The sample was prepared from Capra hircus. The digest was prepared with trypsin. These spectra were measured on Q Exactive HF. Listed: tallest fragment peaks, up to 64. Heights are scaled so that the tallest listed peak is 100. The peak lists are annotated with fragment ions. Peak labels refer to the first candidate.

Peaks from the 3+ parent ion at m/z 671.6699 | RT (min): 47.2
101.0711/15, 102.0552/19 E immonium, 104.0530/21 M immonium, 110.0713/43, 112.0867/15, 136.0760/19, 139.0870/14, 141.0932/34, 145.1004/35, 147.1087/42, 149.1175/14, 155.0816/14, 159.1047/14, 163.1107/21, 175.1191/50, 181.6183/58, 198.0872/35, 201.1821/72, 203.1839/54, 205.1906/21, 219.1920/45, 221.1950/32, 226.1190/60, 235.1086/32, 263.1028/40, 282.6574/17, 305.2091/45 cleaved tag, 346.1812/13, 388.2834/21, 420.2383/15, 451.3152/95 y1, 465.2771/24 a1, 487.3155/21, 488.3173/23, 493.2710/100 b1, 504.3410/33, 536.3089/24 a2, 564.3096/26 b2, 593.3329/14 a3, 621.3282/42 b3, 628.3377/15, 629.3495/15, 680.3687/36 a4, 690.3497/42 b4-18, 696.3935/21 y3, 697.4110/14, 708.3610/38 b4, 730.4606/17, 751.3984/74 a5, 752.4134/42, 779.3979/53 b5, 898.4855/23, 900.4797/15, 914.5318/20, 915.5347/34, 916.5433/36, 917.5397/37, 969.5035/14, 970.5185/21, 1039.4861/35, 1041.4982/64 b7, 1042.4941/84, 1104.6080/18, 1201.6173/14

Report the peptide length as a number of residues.
Number of residues: 12.

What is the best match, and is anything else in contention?
(itraq8)-M(cam)AGSAFDFENMK(itraq8) (prob. 90%)